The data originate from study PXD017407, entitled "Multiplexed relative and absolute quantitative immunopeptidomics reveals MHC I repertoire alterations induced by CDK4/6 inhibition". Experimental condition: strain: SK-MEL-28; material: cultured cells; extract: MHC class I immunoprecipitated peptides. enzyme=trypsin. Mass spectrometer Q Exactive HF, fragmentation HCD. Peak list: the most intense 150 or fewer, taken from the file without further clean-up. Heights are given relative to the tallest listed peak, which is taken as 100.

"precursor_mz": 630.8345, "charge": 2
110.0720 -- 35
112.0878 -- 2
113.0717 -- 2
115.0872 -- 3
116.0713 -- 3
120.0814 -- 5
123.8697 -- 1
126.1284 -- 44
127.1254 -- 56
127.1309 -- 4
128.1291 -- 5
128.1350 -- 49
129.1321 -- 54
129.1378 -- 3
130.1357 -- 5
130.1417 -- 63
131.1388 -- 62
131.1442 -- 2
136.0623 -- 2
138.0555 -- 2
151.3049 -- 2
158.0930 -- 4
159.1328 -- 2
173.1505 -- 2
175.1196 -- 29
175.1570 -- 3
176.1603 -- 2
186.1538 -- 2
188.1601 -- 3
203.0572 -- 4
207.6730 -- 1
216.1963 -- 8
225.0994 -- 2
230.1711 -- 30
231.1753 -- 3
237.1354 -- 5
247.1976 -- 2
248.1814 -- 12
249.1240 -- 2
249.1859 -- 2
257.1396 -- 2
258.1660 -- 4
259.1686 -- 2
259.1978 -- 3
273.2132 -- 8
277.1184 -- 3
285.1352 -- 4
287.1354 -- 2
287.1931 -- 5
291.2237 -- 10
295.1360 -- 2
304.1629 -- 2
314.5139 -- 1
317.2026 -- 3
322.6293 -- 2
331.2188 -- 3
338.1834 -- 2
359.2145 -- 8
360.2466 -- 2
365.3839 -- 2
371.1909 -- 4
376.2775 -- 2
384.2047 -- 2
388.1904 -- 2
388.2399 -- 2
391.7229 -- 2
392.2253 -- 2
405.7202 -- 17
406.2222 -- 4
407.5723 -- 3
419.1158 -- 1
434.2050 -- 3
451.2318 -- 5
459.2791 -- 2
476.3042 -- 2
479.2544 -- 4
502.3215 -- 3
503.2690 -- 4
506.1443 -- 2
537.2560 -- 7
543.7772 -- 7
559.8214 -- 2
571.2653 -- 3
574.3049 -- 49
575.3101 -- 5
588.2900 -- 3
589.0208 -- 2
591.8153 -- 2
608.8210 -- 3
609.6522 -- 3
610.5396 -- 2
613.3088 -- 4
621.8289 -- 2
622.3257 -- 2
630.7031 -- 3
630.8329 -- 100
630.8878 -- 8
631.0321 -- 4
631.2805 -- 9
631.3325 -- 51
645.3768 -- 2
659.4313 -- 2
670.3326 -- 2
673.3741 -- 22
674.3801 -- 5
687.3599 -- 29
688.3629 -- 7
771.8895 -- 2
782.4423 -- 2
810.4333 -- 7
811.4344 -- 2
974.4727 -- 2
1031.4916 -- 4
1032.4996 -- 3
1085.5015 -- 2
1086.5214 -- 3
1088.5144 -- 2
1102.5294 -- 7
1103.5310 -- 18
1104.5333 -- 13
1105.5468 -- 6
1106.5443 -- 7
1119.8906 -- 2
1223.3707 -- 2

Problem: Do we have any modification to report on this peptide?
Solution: Yes, the peptide carries a TMT 6/10/11-plex tag on the N-terminus.

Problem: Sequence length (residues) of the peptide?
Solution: The peptide is 9 residues long.

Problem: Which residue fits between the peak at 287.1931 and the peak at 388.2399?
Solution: A residue mass of 101.0477, that of threonine (T), matches the observed gap of 101.0468.

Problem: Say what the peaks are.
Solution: imm(H) at 110.07, imm(R-NH3) at 112.09, imm(F) at 120.08, tag reporter at 126.13, tag reporter at 127.13, tag reporter at 127.13, tag reporter at 128.13, tag reporter at 128.14, tag reporter at 129.13, tag reporter at 129.14, tag reporter at 130.14, tag reporter at 130.14, tag reporter at 131.14, tag reporter at 131.14, y1-NH3 at 158.09, y1 at 175.12, cleaved tag at 230.17, cleaved tag 13C at 231.18, internal-VH at 237.14, internal-FE-CO at 249.12, internal-HF-CO at 257.14, a1 at 259.20, internal-FE at 277.12, internal-HF at 285.14, y2-NH3 at 287.14, b1 at 287.19, y2 at 304.16, a2 at 360.25, internal-VHF at 384.20, b2 at 388.24, b6++ at 405.72, b6++ 13C at 406.22, y3-NH3 at 434.21, y3 at 451.23, b3 at 459.28, b7++ at 479.25, b8++ at 543.78, y4-NH3 at 571.27, b4 at 574.30, b4 13C at 575.31, y4 at 588.29, precursor-H2O++ at 621.83, precursor-H2O++ 13C at 622.33, precursor++ at 630.83, a5 at 645.38, y5-NH3 at 670.33, b5 at 673.37, b5 13C at 674.38, y5 at 687.36, y5 13C at 688.36, a6 at 782.44, b6 at 810.43, b6 13C at 811.43, y8 at 974.47

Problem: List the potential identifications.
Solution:
#1 (+229.16)-GTADVHFER [99%]

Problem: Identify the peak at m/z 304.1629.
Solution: m/z 304.1629 is assigned as y2, that is, the last 2 residues (ER), charge 1+.